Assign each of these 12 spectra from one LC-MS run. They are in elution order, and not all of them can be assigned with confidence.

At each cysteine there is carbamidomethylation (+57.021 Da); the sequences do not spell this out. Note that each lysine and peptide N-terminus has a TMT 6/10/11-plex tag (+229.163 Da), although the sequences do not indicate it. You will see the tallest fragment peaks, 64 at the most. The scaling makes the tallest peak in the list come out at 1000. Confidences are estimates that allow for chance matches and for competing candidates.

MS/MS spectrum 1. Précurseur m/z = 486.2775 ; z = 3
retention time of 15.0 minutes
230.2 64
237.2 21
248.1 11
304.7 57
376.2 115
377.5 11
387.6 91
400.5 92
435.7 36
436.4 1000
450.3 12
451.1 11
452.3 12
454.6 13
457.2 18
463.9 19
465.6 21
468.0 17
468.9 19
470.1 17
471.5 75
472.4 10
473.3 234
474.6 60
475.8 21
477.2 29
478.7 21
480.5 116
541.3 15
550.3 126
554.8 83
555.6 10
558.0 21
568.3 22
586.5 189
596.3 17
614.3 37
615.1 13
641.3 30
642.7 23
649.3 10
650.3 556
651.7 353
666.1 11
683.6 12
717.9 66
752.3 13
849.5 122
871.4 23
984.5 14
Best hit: INYGGDIPK + a sodium ion in place of a proton (+21.982 Da) (site open) [90%]
Protein match: SEC14-like protein 2 (Sec14l2, Q99J08)
Annotation: 376.2 [y1]; 473.3 [y2]; 237.2 [y2++]; 586.5 [y3]; 558.0 [y8++]; 871.4 [b6]; 436.4 [b6++]; 568.3 [y3-H2O]; 480.5 [precursor-H2O+++]

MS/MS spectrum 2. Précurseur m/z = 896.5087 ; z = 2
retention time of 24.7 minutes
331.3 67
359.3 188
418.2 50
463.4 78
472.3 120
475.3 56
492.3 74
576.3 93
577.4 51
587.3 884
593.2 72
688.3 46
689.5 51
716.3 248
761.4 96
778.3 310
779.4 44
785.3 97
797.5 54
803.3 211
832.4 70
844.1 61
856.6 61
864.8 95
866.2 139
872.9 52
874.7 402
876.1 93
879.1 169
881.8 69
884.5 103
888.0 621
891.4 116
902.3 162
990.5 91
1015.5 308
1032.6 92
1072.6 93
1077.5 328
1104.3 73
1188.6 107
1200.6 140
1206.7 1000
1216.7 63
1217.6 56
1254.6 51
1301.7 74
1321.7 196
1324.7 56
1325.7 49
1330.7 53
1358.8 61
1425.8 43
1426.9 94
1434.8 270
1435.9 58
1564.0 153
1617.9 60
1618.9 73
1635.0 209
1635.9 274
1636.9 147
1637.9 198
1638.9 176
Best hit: HTAEEYAALLSK at M+1 [60%]
Annotation: 463.4 [y2]; 576.3 [y3]; 689.5 [y4]; 797.5 [b5]; 359.3 [y1-NH3]; 888.0 [precursor-NH3++]

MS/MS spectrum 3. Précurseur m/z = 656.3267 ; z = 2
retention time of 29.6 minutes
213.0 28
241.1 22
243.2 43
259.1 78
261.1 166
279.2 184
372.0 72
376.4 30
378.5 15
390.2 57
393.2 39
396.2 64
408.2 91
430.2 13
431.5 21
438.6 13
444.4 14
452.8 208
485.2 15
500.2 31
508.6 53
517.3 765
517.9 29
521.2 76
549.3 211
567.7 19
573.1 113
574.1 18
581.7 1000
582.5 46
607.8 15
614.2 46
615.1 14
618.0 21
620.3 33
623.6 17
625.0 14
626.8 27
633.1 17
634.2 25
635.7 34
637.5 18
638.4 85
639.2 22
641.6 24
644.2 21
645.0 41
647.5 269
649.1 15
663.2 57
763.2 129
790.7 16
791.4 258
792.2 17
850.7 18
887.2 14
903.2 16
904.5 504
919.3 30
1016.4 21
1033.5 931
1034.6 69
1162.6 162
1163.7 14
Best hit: YGVNQLEEM [99%]
Backbone bonds with an ion: 7 of 8
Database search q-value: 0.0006
Protein match: Delta-aminolevulinic acid dehydratase (Alad, P10518)
Annotation: 279.2 [y2]; 408.2 [y3]; 521.2 [y4]; 763.2 [y6]; 919.3 [y8]; 393.2 [b1]; 549.3 [b3]; 663.2 [b4]; 791.4 [b5]; 904.5 [b6]; 1033.5 [b7]; 1162.6 [b8]; 261.1 [y2-H2O]; 390.2 [y3-H2O]; 1016.4 [b7-NH3]; 647.5 [precursor-H2O++]; 792.2 [b5 isotope]; 1034.6 [b7 isotope]; 1163.7 [b8 isotope]

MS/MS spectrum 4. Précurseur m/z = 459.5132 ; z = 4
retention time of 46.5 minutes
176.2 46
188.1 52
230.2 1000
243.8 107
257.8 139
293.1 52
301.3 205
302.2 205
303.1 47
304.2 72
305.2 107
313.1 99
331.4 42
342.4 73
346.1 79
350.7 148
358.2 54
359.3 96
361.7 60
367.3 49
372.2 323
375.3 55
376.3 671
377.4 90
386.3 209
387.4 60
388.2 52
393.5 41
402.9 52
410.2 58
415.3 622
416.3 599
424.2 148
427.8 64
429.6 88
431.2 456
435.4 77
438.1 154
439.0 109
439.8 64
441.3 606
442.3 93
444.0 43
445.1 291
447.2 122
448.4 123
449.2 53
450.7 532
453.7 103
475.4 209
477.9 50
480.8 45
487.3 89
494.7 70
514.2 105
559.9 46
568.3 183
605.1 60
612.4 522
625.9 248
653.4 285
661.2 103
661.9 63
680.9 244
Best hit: no confident match

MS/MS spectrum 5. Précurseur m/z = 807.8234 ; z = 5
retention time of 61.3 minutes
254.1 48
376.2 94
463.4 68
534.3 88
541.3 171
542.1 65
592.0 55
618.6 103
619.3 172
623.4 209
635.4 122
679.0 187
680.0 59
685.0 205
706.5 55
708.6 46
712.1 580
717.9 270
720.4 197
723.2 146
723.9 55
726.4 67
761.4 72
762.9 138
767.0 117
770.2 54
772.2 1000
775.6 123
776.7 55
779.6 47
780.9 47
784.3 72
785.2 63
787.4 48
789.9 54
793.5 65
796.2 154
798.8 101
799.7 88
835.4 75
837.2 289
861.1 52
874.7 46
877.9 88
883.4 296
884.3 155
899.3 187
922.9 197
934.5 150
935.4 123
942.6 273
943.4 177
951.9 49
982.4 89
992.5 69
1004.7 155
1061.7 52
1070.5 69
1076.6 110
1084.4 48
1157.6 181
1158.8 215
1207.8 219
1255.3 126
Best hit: RPHDYQPLPGM(ox)SENPSVYVPGVVSTVVPDSAHK at M+1 [75%]; else RPHDYQ(deam)PLPGM(ox)SENPSVYVPGVVSTVVPDSAHK [10%]
Protein match: Splicing factor U2AF 65 kDa subunit (U2af2, P26369)
Annotation, assuming the first: 376.2 [y1]; 883.4 [y6]; 982.4 [y7]; 541.3 [y8++]; 592.0 [y9++]; 635.4 [y10++]; 762.9 [y13++]; 861.1 [y15++]; 942.6 [y16++]; 1084.4 [y19++]; 723.2 [y19+++]; 934.5 [b14++]; 717.9 [b17+++]; 1157.6 [b18++]; 772.2 [b18+++]; 712.1 [b17-H2O+++ or b17-NH3+++]; 884.3 [y6 isotope]

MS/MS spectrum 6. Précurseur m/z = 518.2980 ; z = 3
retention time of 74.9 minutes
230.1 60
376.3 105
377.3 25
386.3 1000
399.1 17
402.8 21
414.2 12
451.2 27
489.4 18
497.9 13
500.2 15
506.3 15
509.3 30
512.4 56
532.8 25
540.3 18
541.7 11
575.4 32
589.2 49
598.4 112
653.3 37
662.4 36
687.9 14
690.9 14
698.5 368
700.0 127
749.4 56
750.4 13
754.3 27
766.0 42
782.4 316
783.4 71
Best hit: FYLEPYLK, carrying a sodium ion in place of a proton (+21.982 Da) at an undetermined site [40%]
Annotation: 376.3 [y1]; 489.4 [y2]; 749.4 [y4]; 377.3 [b1]; 540.3 [b2]; 653.3 [b3]; 402.8 [b4++]; 532.8 [b6++]; 750.4 [y4 isotope]

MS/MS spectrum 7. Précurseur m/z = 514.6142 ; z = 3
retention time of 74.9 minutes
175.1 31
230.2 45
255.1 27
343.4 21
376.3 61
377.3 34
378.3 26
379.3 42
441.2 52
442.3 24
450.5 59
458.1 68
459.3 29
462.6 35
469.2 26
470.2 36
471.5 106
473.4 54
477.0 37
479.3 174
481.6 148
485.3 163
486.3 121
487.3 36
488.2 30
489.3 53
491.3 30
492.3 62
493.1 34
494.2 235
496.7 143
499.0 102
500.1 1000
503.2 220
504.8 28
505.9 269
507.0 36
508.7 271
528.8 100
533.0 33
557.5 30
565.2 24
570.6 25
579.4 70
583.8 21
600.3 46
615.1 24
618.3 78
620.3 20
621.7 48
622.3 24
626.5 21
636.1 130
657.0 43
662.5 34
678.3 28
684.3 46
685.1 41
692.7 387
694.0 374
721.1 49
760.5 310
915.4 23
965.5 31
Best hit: LQFWTETLPR + a sodium ion in place of a proton (+21.982 Da) (site open) [40%]
Annotation: 175.1 [y1]; 343.4 [b1]; 471.5 [b2]; 618.3 [b3]; 528.8 [b6++]; 636.1 [b8++]; 508.7 [precursor-H2O+++]

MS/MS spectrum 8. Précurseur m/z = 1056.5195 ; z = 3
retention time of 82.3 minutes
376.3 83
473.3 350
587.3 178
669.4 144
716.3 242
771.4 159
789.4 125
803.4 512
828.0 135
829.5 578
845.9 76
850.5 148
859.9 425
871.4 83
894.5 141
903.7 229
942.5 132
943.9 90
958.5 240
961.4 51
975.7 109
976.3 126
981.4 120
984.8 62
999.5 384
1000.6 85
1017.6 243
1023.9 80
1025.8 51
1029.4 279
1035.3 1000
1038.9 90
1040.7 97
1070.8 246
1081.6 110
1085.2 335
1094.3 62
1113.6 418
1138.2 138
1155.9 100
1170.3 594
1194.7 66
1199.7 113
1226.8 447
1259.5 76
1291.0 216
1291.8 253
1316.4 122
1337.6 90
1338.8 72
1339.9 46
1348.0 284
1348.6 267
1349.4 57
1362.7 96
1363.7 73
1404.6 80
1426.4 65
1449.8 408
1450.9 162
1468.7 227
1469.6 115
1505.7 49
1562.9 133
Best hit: SPW(diox)SM(ox)DENLMHISYEAGILENPK [80%]
Annotation: 376.3 [y1]; 473.3 [y2]; 587.3 [y3]; 716.3 [y4]; 829.5 [y5]; 942.5 [y6]; 999.5 [y7]; 1070.8 [y8]; 1199.7 [y9]; 1362.7 [y10]; 1449.8 [y11]; 1562.9 [y12]; 850.5 [y13++]; 1029.4 [y16++]; 1094.3 [y17++]; 1426.4 [y22++]; 981.4 [b6]; 1337.6 [b9]; 1468.7 [b10]; 803.4 [b11++]; 859.9 [b12++]; 903.7 [b13++]; 984.8 [b14++]; 1085.2 [b16++]; 1113.6 [b17++]; 1170.3 [b18++]; 1226.8 [b19++]; 1291.0 [b20++]; 1348.0 [b21++]; 894.5 [b13-H2O++]; 1040.7 [b15-H2O++]; 1000.6 [y7 isotope]; 1363.7 [y10 isotope]; 1450.9 [y11 isotope]; 1469.6 [b10 isotope]

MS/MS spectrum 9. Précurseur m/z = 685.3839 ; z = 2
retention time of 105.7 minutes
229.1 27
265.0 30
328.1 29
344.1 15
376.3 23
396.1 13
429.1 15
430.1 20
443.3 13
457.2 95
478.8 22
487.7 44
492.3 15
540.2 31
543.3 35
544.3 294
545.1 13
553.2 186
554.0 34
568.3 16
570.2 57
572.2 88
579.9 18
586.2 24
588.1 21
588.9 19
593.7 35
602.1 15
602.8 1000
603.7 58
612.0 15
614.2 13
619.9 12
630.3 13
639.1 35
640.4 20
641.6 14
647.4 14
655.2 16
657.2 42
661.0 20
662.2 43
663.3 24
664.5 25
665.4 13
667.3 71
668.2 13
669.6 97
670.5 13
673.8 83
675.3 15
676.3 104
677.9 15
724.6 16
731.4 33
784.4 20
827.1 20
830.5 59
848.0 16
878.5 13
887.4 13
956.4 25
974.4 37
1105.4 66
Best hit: TLVSTVGSMVF [90%]
Backbone bonds with an ion: 5 of 10
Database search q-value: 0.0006
Protein match: Ribosome-binding protein 1 (Rrbp1, Q99PL5)
Annotation: 265.0 [y2]; 540.2 [y5]; 639.1 [y6]; 543.3 [b3]; 731.4 [b5]; 830.5 [b6]; 974.4 [b8]; 1105.4 [b9]; 676.3 [precursor-H2O++]

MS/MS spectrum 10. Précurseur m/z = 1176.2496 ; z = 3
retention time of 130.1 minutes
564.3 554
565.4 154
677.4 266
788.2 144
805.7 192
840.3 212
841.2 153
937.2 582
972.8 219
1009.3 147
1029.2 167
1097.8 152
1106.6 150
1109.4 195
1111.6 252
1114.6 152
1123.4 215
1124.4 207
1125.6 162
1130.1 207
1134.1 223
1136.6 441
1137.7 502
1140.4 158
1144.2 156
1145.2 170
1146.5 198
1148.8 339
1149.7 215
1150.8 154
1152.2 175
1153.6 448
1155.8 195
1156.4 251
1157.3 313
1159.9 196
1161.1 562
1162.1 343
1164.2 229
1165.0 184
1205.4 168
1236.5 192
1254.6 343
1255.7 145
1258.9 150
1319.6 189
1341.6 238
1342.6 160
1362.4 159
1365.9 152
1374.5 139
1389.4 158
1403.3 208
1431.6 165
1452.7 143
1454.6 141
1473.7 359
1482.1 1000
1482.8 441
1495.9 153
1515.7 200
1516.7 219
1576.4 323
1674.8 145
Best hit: CFGFVSYDNPVSAQAAIQSMNGFQIGMK at M+1 [75%]; else CFGFVSYDNPVSAQAAIQSMN(deam)GFQIGMK [10%]
Protein match: CUGBP Elav-like family member 1 (Celf1, P28659)
Annotation, assuming the first: 564.3 [y3]; 677.4 [y4]; 1123.4 [y8]; 1254.6 [y9]; 1341.6 [y10]; 1161.1 [y20++]; 840.3 [b5]; 1205.4 [b8]; 1319.6 [b9]; 1515.7 [b11]; 937.2 [b15++]; 1029.2 [b17++]; 1136.6 [b19++]; 1258.9 [b21++]; 1482.1 [b25++]; 1452.7 [y11-NH3]; 1152.2 [y20-H2O++]; 565.4 [y3 isotope]; 1255.7 [y9 isotope]; 1342.6 [y10 isotope]; 1516.7 [b11 isotope]

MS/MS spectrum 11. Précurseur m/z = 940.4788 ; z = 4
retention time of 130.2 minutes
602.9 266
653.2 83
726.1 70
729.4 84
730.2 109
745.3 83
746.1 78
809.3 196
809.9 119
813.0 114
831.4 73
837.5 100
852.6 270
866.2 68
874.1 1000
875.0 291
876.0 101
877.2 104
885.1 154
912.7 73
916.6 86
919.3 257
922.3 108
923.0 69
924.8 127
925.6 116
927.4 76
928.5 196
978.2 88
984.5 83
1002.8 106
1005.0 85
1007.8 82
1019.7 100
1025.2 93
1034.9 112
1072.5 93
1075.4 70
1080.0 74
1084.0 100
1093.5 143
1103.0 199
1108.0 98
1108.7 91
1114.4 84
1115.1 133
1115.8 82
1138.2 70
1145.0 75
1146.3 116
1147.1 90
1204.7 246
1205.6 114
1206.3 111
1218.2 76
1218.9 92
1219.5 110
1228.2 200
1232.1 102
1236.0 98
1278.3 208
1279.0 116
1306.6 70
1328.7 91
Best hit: ALGLALADVVHEAQEPCSLSYTPETFAQLDQR [90%]
Backbone bonds with an ion: 5 of 31
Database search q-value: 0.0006
Protein match: 5-oxoprolinase (Oplah, Q8K010)
Annotation: 1204.7 [y10]; 1236.0 [y21++]; 874.1 [b15++]; 1002.8 [b17++]; 1146.3 [b20++]; 1278.3 [b22++]; 1205.6 [y10 isotope]

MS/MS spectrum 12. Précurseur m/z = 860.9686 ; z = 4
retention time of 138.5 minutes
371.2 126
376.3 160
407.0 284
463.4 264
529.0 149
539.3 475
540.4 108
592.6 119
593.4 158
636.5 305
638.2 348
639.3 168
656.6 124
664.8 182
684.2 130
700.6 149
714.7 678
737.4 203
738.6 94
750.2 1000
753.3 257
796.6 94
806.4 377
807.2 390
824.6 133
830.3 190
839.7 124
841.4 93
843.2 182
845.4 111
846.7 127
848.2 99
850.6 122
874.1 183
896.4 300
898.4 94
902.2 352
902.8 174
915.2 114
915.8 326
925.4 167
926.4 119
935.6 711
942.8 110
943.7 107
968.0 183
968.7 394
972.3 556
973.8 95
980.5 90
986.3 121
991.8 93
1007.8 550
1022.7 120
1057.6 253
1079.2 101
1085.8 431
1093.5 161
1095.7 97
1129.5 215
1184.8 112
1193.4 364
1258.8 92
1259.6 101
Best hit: not identified

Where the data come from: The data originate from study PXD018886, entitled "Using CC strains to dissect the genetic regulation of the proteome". The biological material was derived from Mus musculus. Sample conditions: material: liver; strain: Collaborative Cross inbred strains (mixed); mixed: 10 Collaborative Cross mice of both sexes plus pooled reference channel. Digest: trypsin. The fragmentation method was CID, and the measurements were made on Orbitrap Fusion Lumos. Fragments were measured at unit resolution, so match them within 0.5 m/z.